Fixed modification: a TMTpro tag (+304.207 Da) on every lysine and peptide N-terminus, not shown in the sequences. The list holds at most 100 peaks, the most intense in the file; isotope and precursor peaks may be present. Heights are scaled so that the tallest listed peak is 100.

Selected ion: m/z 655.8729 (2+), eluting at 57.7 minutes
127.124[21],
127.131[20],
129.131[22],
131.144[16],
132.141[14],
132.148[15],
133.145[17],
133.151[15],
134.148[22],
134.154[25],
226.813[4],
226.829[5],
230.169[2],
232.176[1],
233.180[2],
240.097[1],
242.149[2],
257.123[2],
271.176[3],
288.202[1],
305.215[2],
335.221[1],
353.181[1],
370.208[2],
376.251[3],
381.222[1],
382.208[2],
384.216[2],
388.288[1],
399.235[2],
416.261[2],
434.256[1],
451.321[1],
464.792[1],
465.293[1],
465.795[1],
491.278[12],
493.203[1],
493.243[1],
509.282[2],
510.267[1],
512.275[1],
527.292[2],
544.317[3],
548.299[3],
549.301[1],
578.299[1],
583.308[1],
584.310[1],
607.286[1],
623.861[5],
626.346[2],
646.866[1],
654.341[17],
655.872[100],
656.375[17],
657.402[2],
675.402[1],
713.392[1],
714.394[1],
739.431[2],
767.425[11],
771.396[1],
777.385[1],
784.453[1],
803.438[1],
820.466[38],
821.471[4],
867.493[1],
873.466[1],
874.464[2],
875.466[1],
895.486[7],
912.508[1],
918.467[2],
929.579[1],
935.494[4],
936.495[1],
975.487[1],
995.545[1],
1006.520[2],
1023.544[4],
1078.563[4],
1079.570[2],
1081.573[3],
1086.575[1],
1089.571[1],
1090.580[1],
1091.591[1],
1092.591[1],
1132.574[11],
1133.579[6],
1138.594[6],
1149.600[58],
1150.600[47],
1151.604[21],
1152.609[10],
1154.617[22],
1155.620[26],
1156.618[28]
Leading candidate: ADYIQQLR - 0.99
Modified residues: only the fixed ones; Monoisotopic mass: 1309.7315 Da; Mass error: -0.2 ppm; Explained intensity: 56%
Fragment assignments: y2 = 288.202, y3 = 416.261, y4 = 544.317, y6 = 820.466, y7 = 935.494, b1 = 376.251, b2 = 491.278, b4 = 767.425, b5 = 895.486, b6 = 1023.544, y2-NH3 = 271.176, y3-NH3 = 399.235, y4-NH3 = 527.292, y6-NH3 = 803.438, y7-NH3 = 918.467, b6-NH3 = 1006.520, a3 = 626.346, a4 = 739.431, a5 = 867.493, a6 = 995.545, precursor-H2O^2+ = 646.866, precursor^2+ = 655.872, int. IQQ = 370.208, whole tag = 305.215, reporter ion = 127.124, reporter ion = 127.131, reporter ion = 129.131, reporter ion = 131.144, reporter ion = 132.141, reporter ion = 132.148, reporter ion = 133.145, reporter ion = 133.151, reporter ion = 134.148, reporter ion = 134.154, precursor^2+ isotope = 656.375, y6 isotope = 821.471, y7 isotope = 936.495

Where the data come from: The biological source of the sample is Bdellovibrio bacteriovorus HD100. Recorded for this sample: strain: HD100 and K-12 MG1655; material: cell pellet; genotype: wild type; medium: Ca/HEPES buffer. Proteins were proteolysed with trypsin. Instrument of acquisition: Orbitrap Fusion Lumos.